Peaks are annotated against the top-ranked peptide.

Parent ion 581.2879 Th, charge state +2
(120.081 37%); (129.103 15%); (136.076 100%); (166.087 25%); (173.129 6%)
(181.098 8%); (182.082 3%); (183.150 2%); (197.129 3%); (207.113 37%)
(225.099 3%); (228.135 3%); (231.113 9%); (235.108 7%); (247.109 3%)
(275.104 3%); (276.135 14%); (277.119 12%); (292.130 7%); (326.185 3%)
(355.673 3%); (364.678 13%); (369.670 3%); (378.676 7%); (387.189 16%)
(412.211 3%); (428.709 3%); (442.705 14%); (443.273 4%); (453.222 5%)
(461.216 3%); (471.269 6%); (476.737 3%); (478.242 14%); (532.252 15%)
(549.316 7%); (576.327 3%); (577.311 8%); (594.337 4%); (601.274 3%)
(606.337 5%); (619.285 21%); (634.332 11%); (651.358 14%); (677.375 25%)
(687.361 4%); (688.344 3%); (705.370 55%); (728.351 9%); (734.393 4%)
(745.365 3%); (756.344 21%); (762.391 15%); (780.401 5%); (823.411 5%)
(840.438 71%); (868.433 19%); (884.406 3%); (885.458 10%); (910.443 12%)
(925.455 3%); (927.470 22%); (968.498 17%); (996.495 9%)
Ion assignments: 120.081 = imm(F) | 136.076 = imm(Y) | 166.087 = y1 | 207.113 = a2 | 228.135 = internal-VQ | 231.113 = b4-NH3++ | 235.108 = b2 | 276.135 = y2-H2O | 277.119 = y2-NH3 | 292.130 = internal-QY | 412.211 = y6-NH3++ | 461.216 = b4-NH3 | 471.269 = internal-SRVQ | 478.242 = b4 | 549.316 = a5 | 577.311 = b5 | 677.375 = a6 | 687.361 = b6-H2O | 688.344 = b6-NH3 | 705.370 = b6 | 823.411 = y6-NH3 | 840.438 = y6 | 868.433 = b7 | 910.443 = y7-NH3 | 927.470 = y7 | 968.498 = a8 | 996.495 = b8
Possible sequences:
1. AYSRVQYQF	0.99
Molecular formula: C54H76N14O15; Mass error: -0.2 ppm; Share of listed intensity explained: 66%; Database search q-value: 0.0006; Protein match: Breast cancer anti-estrogen resistance protein 3 (BCAR3, O75815); Protein positions: 211-219; Organism: Homo sapiens; Observed mass: 1160.561 Da
Another precursor seems to contribute: RYPDSHQLF [z=2] - 532.252 = b4 | 619.285 = b5 | 756.344 = b6 | 884.406 = b7

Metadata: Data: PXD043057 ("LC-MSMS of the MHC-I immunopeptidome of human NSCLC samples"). The sample under study is from Homo sapiens. Recorded for this sample: material: lung tumor tissue; clinical group: non-small cell lung carcinoma; extract: MHC class I immunoprecipitation (W6/32), eluted peptides. No enzymatic digestion preceded the measurement of these peptides. For these measurements the instrument was orbitrap.